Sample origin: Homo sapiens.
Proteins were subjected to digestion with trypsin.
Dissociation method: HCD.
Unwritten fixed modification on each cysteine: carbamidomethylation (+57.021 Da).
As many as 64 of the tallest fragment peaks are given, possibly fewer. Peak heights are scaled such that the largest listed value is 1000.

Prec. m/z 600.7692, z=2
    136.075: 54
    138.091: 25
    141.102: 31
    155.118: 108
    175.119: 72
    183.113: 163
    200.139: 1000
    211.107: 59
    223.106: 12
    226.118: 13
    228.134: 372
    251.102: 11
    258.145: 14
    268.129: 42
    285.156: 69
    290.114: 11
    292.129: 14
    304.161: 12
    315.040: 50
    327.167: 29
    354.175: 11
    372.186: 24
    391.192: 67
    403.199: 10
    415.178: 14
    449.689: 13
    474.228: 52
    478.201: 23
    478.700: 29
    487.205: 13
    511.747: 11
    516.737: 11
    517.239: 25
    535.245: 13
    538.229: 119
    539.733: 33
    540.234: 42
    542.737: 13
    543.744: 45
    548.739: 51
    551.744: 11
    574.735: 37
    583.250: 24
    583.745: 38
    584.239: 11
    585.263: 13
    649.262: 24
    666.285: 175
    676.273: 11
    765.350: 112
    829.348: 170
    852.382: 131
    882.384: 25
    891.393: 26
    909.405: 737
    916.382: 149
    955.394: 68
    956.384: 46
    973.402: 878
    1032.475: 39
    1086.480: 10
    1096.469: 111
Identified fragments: y1 +R (175.119); y2 +E (304.161); y3 +S (391.192); y4 +M[Oxidation] (538.229); y5 +Q (666.285); y6 +Y (829.348); y6 2+ (415.178); y7 +S (916.382); y8 +G (973.402); y8 2+ (487.205); y9 +L (1086.480); y9 2+ (543.744); b2 +NL (228.134); b3 +G (285.156); b4 +S (372.186); b5 +Y (535.245); y4-CH4SO (474.228); y5-NH3 (649.262); y6-CH4SO (765.350); y7-CH4SO (852.382); y7-H2O 2+ (449.689); y8-CH4SO (909.405); y8-H2O (955.394); y8-NH3 (956.384); y8-H2O 2+ (478.201); y9-CH4SO 2+ (511.747); b2-NH3 (211.107); b3-NH3 (268.129); b4-H2O (354.175); b5-H2O (517.239); a2 (200.139); internal-SY-CO (223.106); internal-SY (251.102); internal-LGS (258.145); internal-YQ (292.129); immonium Y (136.075)
Peptide: NLGSYQM[Oxidation]SER
Match confidence: 0.99
PTMs: oxidation on M7 | Formula: C48H77N15O19S | Bond coverage: 9 of 9 | From protein: Serine-rich single-pass membrane protein 1 (SSMEM1, Q8WWF3) | Protein positions: 187-196 | Taxon: Homo sapiens | Neutral mass: 1199.524 Da